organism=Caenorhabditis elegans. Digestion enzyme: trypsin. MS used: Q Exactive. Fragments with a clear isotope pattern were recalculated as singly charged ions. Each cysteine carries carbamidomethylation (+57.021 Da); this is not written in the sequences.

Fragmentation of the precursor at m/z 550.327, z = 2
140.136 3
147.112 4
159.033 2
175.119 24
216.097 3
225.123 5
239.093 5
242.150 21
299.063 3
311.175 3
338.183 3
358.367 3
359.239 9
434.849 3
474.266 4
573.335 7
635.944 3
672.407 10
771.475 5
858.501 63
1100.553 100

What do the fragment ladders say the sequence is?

The 2+ precursor at m/z 550.327 corresponds to a neutral mass of 1098.639 Da.

y series, C-terminal residue first, counted from water plus a proton (19.018):
y1 175.119: +156.101 = R
y3 359.239: +184.120 = a gap that may be A + L/I (this step gives no order)
y4 474.266: +115.027 = D
y5 573.335: +99.069 = V
y6 672.407: +99.072 = V
y7 771.475: +99.068 = V
y8 858.501: +87.026 = S
From the last y ion up to MH+: 241.15 = a gap that may be L/I + Q (this step gives no order)

From these steps alone: <gap 241.15>SVVVD<gap 184.120>R.

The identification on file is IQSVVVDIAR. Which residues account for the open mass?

241.15 Da is IQ, whose residues add up to 241.143.
184.120 Da is IA, whose residues add up to 184.121.
Peptide mass: 1098.640 Da (calculated).

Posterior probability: 99%
Annotated peaks:
| m/z | ion |
|---|---|
| 175.12 | y1+ |
| 359.24 | y3+ |
| 474.27 | y4+ |
| 573.34 | y5+ |
| 672.41 | y6+ |
| 771.48 | y7+ |
| 858.50 | y8+ |
| 242.15 | b2+ |
| 225.12 | b2-NH3+ |
| 311.18 | b3-H2O+ |
| 216.10 | int(QS) |